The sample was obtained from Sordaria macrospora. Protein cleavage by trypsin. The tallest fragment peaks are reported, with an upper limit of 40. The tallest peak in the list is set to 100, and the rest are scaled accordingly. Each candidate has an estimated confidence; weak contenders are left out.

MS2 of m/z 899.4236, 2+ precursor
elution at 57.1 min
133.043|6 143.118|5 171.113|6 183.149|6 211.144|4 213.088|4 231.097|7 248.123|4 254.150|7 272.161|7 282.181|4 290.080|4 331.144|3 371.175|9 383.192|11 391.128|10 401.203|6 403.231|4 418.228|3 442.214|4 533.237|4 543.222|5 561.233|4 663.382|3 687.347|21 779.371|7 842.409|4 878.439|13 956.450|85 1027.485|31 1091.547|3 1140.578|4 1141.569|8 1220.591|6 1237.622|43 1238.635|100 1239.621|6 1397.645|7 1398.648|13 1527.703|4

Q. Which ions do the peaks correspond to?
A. 687.347 (y(5)+), 956.450 (y(8)+), 1027.485 (y(9)+), 1140.578 (y(10)+), 1237.622 (y(11)+), 1397.645 (y(12)+), 171.113 (b(2)+), 272.161 (b(3)+), 401.203 (b(4)+), 561.233 (b(5)+), 842.409 (b(8)+), 1220.591 (y(11)-NH3+), 254.150 (b(3)-H2O+), 383.192 (b(4)-H2O+), 543.222 (b(5)-H2O+), 143.118 (a(2)+), 533.237 (a(5)+), 183.149 (internal PI-CO), 211.144 (internal PI), 213.088 (internal TE-H2O), 231.097 (internal TE), 282.181 (internal PIA), 290.080 (internal EC[Carbamidomethyl]), 371.175 (internal C[Carbamidomethyl]PI), 391.128 (internal TEC[Carbamidomethyl]), 442.214 (internal C[Carbamidomethyl]PIA), 133.043 (immonium C(cam))

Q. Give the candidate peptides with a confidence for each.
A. GITEC[Carbamidomethyl]PIAPGDTFTYR
Probability: 99%

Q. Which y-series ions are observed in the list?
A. y5, y8, y9, y10, y11 and y12.

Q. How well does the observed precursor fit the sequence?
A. Theoretical m/z = 899.4274, thus error = -4.3 ppm.

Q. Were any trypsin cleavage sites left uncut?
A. The peptide contains none.

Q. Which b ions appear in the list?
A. b2, b3, b4, b5 and b8.